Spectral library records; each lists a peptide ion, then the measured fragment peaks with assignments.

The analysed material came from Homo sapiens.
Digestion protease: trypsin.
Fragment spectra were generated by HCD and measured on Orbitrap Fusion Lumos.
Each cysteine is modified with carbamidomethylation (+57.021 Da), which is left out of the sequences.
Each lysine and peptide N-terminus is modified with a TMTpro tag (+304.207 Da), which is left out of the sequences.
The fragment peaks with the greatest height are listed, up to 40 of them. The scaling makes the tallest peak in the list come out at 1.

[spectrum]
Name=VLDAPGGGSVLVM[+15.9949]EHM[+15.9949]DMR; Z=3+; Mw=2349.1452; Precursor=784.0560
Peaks
[703.432, 1.00] b4
[632.395, 0.53] b3
[306.160, 0.48] y2
[178.408, 0.38]
[917.361, 0.27] y7-64
[1016.429, 0.27] y8-64
[1040.570, 0.25] b9-18
[1129.512, 0.23] y9-64
[1058.581, 0.21] b9
[1065.514, 0.18]
[952.431, 0.18]
[404.283, 0.16] b1
[853.362, 0.15]
[1157.649, 0.14] b10
[338.146, 0.14]
[1080.427, 0.12] y8
[981.359, 0.12] y7
[269.125, 0.10] int(PGGG)
[520.789, 0.10]
[705.281, 0.09] y5
[834.324, 0.09] y6
[486.278, 0.09]
[770.325, 0.09] y6-64
[1193.510, 0.09] y9
[457.767, 0.08]
[641.283, 0.08] y5-64
[517.368, 0.08] b2
[570.323, 0.08]
[971.549, 0.07] b8
[1270.732, 0.07] b11
[762.724, 0.07] precursor-64^3
[356.157, 0.07] int(PGGGS)
[212.103, 0.06] int(PGG)
[429.257, 0.06]
[857.506, 0.06] b6
[792.369, 0.06]
[991.005, 0.06]
[437.215, 0.06]
[1583.730, 0.06] y15-64
[175.119, 0.06] y1
Match confidence: 0.99

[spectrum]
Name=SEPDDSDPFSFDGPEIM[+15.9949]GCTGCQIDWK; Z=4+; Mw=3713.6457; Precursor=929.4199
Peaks
[178.407, 1.00]
[1050.454, 0.89] b7
[451.320, 0.50] y1
[752.426, 0.44] y3
[637.399, 0.40] y2
[521.289, 0.34] b2
[314.150, 0.14] int(PFS-18)
[865.510, 0.14] y4
[848.396, 0.14] b5
[217.133, 0.12] int(PF-28)
[1032.444, 0.10] b7-18
[733.369, 0.09] b4
[935.428, 0.09] b6
[574.258, 0.08]
[159.092, 0.08] imm. W
[332.160, 0.08] int(PFS)
[120.081, 0.08] imm. F
[1643.702, 0.07] b12
[1294.577, 0.06] b9
[594.256, 0.06] int(PFSFD)
[1210.622, 0.06] y7
[245.128, 0.06] int(PF)
[328.114, 0.06] int(PDD)
[1528.710, 0.06] y10
[227.102, 0.05] int(EP)
[284.124, 0.05] int(GPE)
[1311.668, 0.05] y8
[993.568, 0.05] y5
[392.246, 0.05] b1
[178.414, 0.05]
[305.214, 0.05] intact tag
[1363.599, 0.05] b10-18
[530.172, 0.05] int(PDDSD)
[230.170, 0.04]
[1049.451, 0.04]
[138.055, 0.04]
[1008.472, 0.03]
[178.416, 0.03]
[424.701, 0.03]
[399.151, 0.03] int(DGPE)
Match confidence: 0.99

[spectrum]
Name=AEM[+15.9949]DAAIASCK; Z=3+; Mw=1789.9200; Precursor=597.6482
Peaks
[909.430, 1.00] b6
[576.650, 0.92]
[384.182, 0.85]
[698.382, 0.66] y3
[451.320, 0.65] y1
[769.419, 0.53] y4
[767.356, 0.50] b4
[419.701, 0.47]
[178.411, 0.45]
[784.404, 0.44]
[786.912, 0.36]
[611.350, 0.35] y2
[178.405, 0.34]
[783.904, 0.30]
[838.393, 0.29] b5
[786.410, 0.28]
[326.669, 0.25]
[505.294, 0.25] b2
[845.432, 0.22] b6-64
[376.252, 0.20] b1
[507.943, 0.19]
[306.179, 0.17] y2^2
[175.119, 0.16]
[352.183, 0.14]
[602.847, 0.13]
[816.404, 0.12]
[703.358, 0.12] b4-64
[818.911, 0.11]
[455.219, 0.11]
[882.504, 0.11] y5
[657.379, 0.11]
[305.214, 0.11] intact tag
[230.170, 0.11]
[1407.659, 0.10]
[110.071, 0.10]
[751.409, 0.09] y4-18
[774.395, 0.09] b5-64
[1405.662, 0.08]
[263.069, 0.08] int(M[+15.9949]D)
[157.133, 0.08]
Match confidence: 0.99

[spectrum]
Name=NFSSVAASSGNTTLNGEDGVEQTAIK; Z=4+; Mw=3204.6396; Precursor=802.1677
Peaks
[451.321, 1.00] y1
[564.405, 0.86] y2
[149.542, 0.57]
[635.442, 0.45] y3
[149.547, 0.43]
[178.408, 0.40]
[910.496, 0.39] b6
[981.533, 0.38] b7
[149.537, 0.36]
[839.459, 0.34] b5
[411.228, 0.32]
[455.752, 0.31]
[740.391, 0.31] b4
[722.380, 0.29] b4-18
[736.490, 0.28] y4
[149.529, 0.20]
[149.561, 0.19]
[149.556, 0.19]
[149.524, 0.17]
[149.552, 0.17]
[1068.565, 0.16] b8
[420.233, 0.15]
[993.591, 0.14] y6
[149.533, 0.13]
[352.688, 0.12]
[491.270, 0.11]
[149.569, 0.11]
[149.515, 0.11]
[149.565, 0.10]
[149.520, 0.09]
[361.694, 0.09]
[864.548, 0.09] y5
[714.358, 0.08]
[653.359, 0.08] b3
[149.574, 0.08]
[212.103, 0.08]
[566.327, 0.08] b2
[419.258, 0.07] b1
[1155.597, 0.07] b9
[341.146, 0.07]
Match confidence: 0.99